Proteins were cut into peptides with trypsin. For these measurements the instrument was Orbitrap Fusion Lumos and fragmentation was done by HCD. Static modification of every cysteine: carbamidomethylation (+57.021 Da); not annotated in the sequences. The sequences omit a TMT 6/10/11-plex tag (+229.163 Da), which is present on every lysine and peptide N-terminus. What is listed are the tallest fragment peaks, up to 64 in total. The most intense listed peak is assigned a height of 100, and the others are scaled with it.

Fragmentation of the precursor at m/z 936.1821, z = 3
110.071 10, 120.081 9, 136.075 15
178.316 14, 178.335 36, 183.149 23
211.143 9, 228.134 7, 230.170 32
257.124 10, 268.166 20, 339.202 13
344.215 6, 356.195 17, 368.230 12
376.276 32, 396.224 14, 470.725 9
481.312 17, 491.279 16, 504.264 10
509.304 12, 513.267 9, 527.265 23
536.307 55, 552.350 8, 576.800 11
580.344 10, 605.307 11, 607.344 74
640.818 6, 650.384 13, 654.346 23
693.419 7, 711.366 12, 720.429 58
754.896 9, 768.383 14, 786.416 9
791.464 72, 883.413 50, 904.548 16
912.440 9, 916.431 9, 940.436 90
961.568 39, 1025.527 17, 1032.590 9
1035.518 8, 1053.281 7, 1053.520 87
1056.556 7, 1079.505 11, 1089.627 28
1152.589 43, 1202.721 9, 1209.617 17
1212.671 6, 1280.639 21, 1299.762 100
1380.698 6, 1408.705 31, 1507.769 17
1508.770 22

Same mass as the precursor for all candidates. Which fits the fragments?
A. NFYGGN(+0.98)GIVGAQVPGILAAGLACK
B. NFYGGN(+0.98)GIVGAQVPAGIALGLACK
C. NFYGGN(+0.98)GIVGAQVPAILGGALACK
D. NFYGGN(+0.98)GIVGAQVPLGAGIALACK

(D)

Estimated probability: 99%
Ion assignments: y11 at 1299.762; b7 at 940.436; b8 at 1053.520; y3 at 607.344; y5 at 791.464; y4 at 720.429; y2 at 536.307; b6 at 883.413; b9 at 1152.589; y7 at 961.568; tag ion at 230.170; y1 at 376.276; b12 at 1408.705; y9 at 1089.627; PL-CO internal at 183.149; b3 at 654.346; b13 isotope at 1508.770; b11 at 1280.639; PLG internal at 268.166; a8 at 1025.527; b10 at 1209.617; VGAQ internal at 356.195; b13 at 1507.769; b2 at 491.279; y6 at 904.548; Y immonium at 136.075; b5 at 768.383; AQVP internal at 396.224; y11++ at 650.384; PLGA internal at 339.202; b4 at 711.366; PLGAGI internal at 509.304; GAQ internal at 257.124; a7 at 912.440; PL internal at 211.143; F immonium at 120.081; y10 at 1202.721; b8-H2O at 1035.518; QV internal at 228.134; b1 at 344.215